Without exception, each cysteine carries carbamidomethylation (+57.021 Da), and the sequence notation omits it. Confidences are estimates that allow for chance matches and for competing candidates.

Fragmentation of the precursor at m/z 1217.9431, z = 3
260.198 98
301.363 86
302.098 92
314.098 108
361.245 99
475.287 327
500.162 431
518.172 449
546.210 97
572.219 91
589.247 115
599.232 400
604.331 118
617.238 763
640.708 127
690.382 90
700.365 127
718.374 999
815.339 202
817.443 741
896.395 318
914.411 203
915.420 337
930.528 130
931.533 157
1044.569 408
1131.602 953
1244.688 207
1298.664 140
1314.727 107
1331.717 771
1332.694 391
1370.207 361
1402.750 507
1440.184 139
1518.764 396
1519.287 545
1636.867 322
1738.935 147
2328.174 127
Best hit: ADDSEVPSLPLGLTGAFEDTSFASLSNLVNENTLK - 99%
Mass error: +6.4 ppm
Protein's organism: Mus musculus
Measured neutral mass: 3650.807 Da
Order not fixed by the main ion series: A1-D3, S4-E5, P7-L9, P10-T20, S21-F22, L34-K35
Peak annotations: y2 260.198; b3 302.098; y3 361.245; y4 475.287; b5-18 500.162; b5 518.172; a6 589.247; b6-18 599.232; y5 604.331; b6 617.238; y6-18 700.365; y6 718.374; y7 817.443; b9-18 896.395; b9 914.411; y8 930.528; y9 1044.569; y10 1131.602; y11 1244.688; y12 1331.717; y13 1402.750; y15 1636.867

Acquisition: Sample origin: Mus musculus. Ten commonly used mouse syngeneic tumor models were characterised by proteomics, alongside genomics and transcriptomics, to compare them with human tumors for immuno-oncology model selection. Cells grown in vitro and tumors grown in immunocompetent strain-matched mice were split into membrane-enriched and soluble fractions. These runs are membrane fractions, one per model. The sample: strain: 4T1; tumor type: breast cancer; extract: membrane-enriched fraction. Digestion of the proteins employed trypsin. Tandem mass spectra were obtained on Q Exactive by means of HCD fragmentation.